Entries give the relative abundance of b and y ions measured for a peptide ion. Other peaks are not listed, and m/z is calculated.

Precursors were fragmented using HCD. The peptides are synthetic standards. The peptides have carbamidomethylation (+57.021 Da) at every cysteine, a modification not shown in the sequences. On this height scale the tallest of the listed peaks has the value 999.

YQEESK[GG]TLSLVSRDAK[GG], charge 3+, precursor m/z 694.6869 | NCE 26
261.16 280 y1
292.13 619 b2
332.19 110 y2
395.21 60 y6(2+)
421.17 120 b3
447.22 40 y3
451.76 50 y7(2+)
490.72 40 b7(2+)
495.27 70 y8(2+)
547.26 90 b8(2+)
550.21 90 b4
590.78 100 b9(2+)
603.32 120 y4
637.25 40 b5
647.32 100 b10(2+)
690.35 999 y5
723.41 30 y11(2+)
766.92 110 y12(2+)
789.42 899 y6
818.42 40 b13(2+)
831.44 160 y13(2+)
875.93 100 b14(2+)
879.38 50 b6
895.97 799 y14(2+)
902.51 340 y7
911.45 170 b15(2+)
960.00 60 y15(2+)
980.43 90 b7
989.54 649 y8
1093.52 80 b8
1102.62 110 y9
1180.55 60 b9
1203.67 100 y10

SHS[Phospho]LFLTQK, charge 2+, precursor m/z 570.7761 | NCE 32
147.11 260 y1
225.10 999 b2
275.17 150 y2
376.22 340 y3
392.10 90 b3
433.69 30 b7(2+)
489.30 180 y4
505.18 50 b4
527.26 190 y8(2+)
636.37 180 y5
652.25 230 b5
749.46 220 y6
765.33 100 b6
866.38 30 b7
916.45 190 y7

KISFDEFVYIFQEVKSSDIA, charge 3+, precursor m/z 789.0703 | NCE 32
203.14 345 y2
242.19 131 b2
329.22 59 b3
434.22 59 b7(2+)
476.29 24 b4
483.75 83 b8(2+)
488.75 24 y9(2+)
492.23 36 y5
565.28 83 b9(2+)
591.31 155 b5
620.33 404 y6
621.82 95 b10(2+)
695.36 48 b11(2+)
719.39 345 y7
720.36 309 b6
759.39 83 b12(2+)
823.91 107 b13(2+)
848.44 309 y8
867.42 523 b7
966.49 999 b8
976.49 178 y9
981.01 71 b16(2+)
1024.52 36 b17(2+)
1082.04 868 b18(2+)
1123.56 190 y10
1129.56 832 b9
1242.64 404 b10
1389.71 83 b11

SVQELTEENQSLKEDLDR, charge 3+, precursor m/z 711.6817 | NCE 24
175.12 30 y1
187.11 240 b2
315.17 170 b3
388.20 20 y6(2+)
403.23 40 y3
444.21 190 b4
488.26 20 y8(2+)
518.26 20 y4
552.29 20 y9(2+)
557.29 60 b5
609.31 90 y10(2+)
647.30 40 y5
658.34 30 b6
673.83 200 y11(2+)
738.35 350 y12(2+)
775.39 30 y6
788.88 999 y13(2+)
845.42 509 y14(2+)
888.48 10 y7
909.94 619 y15(2+)
973.97 509 y16(2+)